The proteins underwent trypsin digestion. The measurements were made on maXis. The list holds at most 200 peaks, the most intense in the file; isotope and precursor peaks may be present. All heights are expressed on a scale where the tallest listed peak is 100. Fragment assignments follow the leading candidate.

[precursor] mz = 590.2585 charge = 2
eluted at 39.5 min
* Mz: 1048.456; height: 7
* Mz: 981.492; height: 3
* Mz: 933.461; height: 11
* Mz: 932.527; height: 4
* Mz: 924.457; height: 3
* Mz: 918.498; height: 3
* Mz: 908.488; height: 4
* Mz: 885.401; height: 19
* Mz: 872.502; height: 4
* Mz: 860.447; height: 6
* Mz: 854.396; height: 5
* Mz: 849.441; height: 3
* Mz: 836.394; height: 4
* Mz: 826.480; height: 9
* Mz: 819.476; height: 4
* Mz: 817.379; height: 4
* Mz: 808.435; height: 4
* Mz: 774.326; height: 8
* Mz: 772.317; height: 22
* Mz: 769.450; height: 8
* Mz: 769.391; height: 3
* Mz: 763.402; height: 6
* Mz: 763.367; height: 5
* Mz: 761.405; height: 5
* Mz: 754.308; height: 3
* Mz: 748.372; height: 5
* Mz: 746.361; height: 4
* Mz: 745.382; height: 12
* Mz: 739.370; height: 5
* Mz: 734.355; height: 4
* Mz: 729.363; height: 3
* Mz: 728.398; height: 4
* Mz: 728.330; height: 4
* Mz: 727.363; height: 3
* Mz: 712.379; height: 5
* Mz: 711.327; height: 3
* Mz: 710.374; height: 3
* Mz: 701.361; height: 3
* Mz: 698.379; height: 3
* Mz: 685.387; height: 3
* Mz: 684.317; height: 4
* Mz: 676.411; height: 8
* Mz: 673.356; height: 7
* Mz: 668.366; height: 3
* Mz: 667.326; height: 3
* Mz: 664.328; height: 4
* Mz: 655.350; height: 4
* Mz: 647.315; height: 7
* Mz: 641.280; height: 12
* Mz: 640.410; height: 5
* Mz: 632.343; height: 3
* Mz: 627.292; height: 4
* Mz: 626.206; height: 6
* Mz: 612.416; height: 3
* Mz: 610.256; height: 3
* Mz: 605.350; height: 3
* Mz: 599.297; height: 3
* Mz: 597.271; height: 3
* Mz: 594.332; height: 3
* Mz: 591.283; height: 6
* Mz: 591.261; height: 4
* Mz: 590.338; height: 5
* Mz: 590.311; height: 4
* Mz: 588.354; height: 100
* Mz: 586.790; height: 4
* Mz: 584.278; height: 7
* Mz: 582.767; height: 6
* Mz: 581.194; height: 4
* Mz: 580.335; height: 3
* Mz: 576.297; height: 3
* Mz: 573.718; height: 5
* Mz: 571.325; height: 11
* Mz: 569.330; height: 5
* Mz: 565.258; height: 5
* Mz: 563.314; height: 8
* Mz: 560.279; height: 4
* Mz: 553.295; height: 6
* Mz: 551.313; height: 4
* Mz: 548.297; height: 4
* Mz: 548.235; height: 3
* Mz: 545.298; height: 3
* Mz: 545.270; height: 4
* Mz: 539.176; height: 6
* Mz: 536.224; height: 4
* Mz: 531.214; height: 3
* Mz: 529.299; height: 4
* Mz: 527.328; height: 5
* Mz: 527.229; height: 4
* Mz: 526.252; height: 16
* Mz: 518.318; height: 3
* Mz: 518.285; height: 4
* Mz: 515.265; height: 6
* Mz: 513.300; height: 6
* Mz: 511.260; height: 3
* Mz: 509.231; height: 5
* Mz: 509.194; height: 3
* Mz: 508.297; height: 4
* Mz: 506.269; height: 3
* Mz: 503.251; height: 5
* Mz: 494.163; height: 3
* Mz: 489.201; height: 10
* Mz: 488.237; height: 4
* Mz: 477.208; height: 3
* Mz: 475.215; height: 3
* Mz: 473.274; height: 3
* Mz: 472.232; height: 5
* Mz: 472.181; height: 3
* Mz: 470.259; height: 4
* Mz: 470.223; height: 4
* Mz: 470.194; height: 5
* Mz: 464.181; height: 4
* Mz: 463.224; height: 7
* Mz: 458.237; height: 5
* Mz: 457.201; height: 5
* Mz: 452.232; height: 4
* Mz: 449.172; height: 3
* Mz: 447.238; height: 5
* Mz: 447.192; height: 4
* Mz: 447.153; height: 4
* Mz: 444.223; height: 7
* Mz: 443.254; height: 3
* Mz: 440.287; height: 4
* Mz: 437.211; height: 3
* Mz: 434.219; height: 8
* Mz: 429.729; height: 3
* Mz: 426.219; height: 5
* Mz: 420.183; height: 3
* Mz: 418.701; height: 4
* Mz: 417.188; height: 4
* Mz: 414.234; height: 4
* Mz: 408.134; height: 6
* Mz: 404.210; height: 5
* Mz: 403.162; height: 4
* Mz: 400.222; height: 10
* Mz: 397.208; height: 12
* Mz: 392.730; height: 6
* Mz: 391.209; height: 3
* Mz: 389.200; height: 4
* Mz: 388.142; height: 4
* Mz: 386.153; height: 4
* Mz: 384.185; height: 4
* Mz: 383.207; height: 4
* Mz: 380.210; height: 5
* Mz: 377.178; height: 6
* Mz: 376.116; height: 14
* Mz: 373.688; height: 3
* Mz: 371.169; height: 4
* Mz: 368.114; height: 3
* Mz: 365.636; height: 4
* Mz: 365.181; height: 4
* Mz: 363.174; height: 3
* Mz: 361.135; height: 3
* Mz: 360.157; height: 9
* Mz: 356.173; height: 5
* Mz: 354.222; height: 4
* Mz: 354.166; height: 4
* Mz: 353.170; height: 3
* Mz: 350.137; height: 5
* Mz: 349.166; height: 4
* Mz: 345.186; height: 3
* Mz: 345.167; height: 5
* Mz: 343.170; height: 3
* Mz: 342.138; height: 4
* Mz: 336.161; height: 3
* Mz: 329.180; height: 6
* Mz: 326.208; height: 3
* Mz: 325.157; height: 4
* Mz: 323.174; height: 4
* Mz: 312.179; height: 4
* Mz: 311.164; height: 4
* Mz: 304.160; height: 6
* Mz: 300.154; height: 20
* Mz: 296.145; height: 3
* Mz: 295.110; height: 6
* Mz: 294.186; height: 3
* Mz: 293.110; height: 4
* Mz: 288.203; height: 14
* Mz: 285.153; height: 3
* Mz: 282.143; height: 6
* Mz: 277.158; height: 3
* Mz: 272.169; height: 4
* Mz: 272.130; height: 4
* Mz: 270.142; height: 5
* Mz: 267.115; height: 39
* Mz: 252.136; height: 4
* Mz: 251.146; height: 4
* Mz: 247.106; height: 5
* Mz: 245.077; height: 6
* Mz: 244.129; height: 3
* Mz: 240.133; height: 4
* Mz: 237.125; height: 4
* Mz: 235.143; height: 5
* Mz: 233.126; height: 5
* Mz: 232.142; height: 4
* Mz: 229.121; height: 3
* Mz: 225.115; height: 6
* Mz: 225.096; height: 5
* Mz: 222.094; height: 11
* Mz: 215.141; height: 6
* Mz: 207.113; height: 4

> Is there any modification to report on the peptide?
No modification to report.

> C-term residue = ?
Lysine, written K.

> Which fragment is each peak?
397.208: y3 +YSK; 526.252: y4 +E; 641.280: y5 +D; 772.317: y6 +M; 885.401: y7 +I; 1048.456: y8 +Y; 295.110: b2 +MY; 754.308: y6-H2O; 267.115: a2

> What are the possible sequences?
MYIMDEYSK (0.99)

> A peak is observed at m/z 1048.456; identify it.
Identity of m/z 1048.456: y8 - the last 8 residues (YIMDEYSK), charge 1+.

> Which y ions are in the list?
y3, y4, y5, y6, y7 and y8.

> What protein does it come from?
Pentatricopeptide repeat-containing protein At1g80270, mitochondrial (At1g80270, Q9C977), residues 510 to 518 (shared; other genes: 1).

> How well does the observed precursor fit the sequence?
Taking 590.2567 as the calculated m/z, the error equals +3.1 ppm.